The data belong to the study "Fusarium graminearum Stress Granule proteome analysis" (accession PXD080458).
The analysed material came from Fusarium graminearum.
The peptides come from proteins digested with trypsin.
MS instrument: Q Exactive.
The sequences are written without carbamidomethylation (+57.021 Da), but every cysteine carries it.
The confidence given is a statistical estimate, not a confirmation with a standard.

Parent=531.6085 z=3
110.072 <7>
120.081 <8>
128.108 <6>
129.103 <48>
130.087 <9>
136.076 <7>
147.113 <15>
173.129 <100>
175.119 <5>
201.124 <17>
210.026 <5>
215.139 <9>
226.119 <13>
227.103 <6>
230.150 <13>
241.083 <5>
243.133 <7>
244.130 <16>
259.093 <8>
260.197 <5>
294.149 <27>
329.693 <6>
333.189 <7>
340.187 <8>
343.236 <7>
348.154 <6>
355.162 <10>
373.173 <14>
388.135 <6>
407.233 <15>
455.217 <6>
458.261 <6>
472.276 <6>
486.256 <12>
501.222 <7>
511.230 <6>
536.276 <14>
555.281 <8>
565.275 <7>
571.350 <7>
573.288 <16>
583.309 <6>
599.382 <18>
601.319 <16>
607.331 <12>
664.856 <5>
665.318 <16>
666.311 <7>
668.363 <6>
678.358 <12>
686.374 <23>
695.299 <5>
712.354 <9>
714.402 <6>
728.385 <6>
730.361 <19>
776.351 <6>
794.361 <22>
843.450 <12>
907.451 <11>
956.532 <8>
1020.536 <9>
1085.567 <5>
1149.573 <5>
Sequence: TVDKELLEEEIM(+15.99)K - 0.99
Mods: oxidation on M12 | Chemical formula: C68H117N15O26S | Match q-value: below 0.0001 | Species: Gibberella zeae | Order not shown by the fragments: T1-V2, D3-K4
Peaks accounted for:
129.103	y1-H2O
130.087	y1-NH3
147.113	y1
173.129	a2
201.124	b2
215.139	int. EL-CO
230.150	y2-CH4SO
241.083	int. EE-H2O
243.133	int. EL
244.130	int. DK
259.093	int. EE
294.149	y2
343.236	y3-CH4SO
355.162	int. DKE-H2O
373.173	int. DKE
388.135	int. EEE
407.233	y3
472.276	y4-CH4SO
486.256	int. DKEL
501.222	int. LEEE
536.276	y4
555.281	b5-H2O
573.288	b5
601.319	y5-CH4SO
665.318	y5
668.363	b6-H2O
686.374	b6
730.361	y6-CH4SO
776.351	y6-H2O
794.361	y6
843.450	y7-CH4SO
907.451	y7
956.532	y8-CH4SO
1020.536	y8
1149.573	y9